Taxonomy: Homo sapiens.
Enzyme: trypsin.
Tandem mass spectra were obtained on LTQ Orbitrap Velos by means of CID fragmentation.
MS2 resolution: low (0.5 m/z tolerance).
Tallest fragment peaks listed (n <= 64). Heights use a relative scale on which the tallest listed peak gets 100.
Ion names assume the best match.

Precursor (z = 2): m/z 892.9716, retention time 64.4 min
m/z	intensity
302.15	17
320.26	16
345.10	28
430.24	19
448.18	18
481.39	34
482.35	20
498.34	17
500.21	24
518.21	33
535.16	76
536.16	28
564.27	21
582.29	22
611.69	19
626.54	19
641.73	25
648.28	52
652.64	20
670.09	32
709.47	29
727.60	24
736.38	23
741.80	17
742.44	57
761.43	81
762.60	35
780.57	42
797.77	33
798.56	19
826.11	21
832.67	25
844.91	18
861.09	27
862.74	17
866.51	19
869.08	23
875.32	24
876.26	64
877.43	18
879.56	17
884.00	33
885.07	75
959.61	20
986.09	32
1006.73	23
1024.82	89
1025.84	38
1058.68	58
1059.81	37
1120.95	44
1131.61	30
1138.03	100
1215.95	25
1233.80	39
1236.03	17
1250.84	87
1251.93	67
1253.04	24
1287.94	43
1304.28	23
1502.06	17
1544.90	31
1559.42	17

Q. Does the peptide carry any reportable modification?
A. No, nothing to report.

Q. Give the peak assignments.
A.
  302.15 y3-H2O
  320.26 y3
  430.24 y4-H2O
  448.18 y4
  481.39 b5-NH3
  498.34 b5
  535.16 y5
  536.16 y5 isotope
  582.29 b6-NH3
  648.28 y6
  709.47 b7-H2O
  727.60 b7
  761.43 y7
  762.60 y7 isotope
  884.00 prec-H2O++
  1006.73 b10-H2O
  1024.82 b10
  1025.84 b10 isotope
  1058.68 y10
  1059.81 y10 isotope
  1250.84 b12
  1251.93 b12 isotope
  1287.94 y12

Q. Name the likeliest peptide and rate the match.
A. QVGNVTKPTVIISQEGD
ID confidence: 0.99
Close rivals: none found

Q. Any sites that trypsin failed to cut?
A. No, none.

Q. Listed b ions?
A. b5, b7, b10 and b12.

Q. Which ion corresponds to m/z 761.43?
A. m/z 761.43 is assigned as y7, that is, the last 7 residues (IISQEGD), charge 1+.

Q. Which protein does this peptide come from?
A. Fatty acid-binding protein, brain (FABP7, O15540), residues 32 to 48.